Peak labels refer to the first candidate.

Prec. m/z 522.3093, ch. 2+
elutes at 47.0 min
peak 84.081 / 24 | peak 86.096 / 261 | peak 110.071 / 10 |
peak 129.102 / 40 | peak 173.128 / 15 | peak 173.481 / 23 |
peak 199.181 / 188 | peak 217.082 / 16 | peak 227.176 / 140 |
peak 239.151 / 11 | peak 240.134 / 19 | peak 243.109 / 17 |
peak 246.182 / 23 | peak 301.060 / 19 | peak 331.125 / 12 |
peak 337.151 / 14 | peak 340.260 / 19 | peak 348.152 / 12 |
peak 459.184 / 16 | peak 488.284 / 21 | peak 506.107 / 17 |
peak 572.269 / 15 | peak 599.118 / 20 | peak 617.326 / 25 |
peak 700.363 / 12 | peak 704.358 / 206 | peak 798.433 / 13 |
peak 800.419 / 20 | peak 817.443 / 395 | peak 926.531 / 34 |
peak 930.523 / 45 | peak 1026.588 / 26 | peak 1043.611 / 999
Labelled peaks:
- y2+ +KV, 246.182
- y4+ +NQ, 488.284
- y5+ +E, 617.326
- y6+ +S, 704.358
- y7+ +I, 817.443
- y8+ +L, 930.523
- b2+ +LL, 227.176
- b3+ +I, 340.260
- b7+, 798.433
- b8+ +K, 926.531
- y7-NH3+, 800.419
- a2+, 199.181
- precursor+, 1043.611
- internal SE, 217.082
- internal NQ, 243.109
- internal SEN, 331.125
- internal SENQ, 459.184
- imm K-NH3, 84.081
- imm L/I, 86.096
Sequence: LLISENQKV
Certainty: 99%
Mods: none | Calculated mass: 1042.6023 Da | Mass error: +1.7 ppm | Explained intensity: 91% | Bond coverage: 7 of 8 | Protein's organism: Homo sapiens

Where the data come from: This sample is of Homo sapiens origin. Conditions of this sample: run type: fraction series; strain: SK-N-MC expressing HLA-A*02:01; material: cells; health: Ewing sarcoma; treatment: untreated; extract: HLA class I peptides (bb7.2 immunoprecipitation); fraction: 7. The peptides under study were measured in the absence of a protease digestion step. The instrument in this experiment was Orbitrap Fusion.